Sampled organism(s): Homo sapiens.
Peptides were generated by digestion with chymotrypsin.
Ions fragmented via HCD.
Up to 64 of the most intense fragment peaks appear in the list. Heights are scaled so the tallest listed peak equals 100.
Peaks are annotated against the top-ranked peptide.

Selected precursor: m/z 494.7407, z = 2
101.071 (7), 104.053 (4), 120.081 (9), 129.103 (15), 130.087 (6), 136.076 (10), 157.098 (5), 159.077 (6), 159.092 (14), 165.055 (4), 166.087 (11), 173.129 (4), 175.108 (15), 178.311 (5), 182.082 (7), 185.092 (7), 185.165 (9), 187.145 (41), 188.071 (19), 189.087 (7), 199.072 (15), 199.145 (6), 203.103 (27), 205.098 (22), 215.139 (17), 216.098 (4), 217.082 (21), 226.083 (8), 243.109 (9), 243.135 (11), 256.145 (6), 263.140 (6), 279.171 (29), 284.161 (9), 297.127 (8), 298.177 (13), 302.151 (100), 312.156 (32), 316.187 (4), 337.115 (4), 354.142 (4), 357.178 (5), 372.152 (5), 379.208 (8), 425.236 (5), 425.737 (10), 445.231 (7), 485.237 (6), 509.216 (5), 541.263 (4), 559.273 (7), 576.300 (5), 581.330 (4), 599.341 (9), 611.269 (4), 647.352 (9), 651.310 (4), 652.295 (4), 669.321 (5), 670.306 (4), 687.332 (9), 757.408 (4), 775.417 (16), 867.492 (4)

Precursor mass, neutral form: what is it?
987.467 Da, obtained as 2 × (m/z − 1.00728).

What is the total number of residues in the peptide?
The peptide has 8 residues.

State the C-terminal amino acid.
It is tryptophan (W).

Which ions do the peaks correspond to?
205.098 -> y1, 302.151 -> y2, 203.103 -> b2, 316.187 -> b3, 445.231 -> b4, 559.273 -> b5, 687.332 -> b6, 185.092 -> b2-H2O, 298.177 -> b3-H2O, 541.263 -> b5-H2O, 669.321 -> b6-H2O, 670.306 -> b6-NH3, 175.108 -> a2, 354.142 -> internal ENQ-H2O, 357.178 -> internal IEN, 372.152 -> internal ENQ, 485.237 -> internal IENQ, 101.071 -> imm. Q, 159.092 -> imm. W

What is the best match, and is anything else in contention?
TTIENQPW [99%]

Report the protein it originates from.
Urokinase-type plasminogen activator (PLAU, P00749), residues 185 to 192.

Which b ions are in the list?
b2, b3, b4, b5 and b6.

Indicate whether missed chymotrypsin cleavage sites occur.
None present.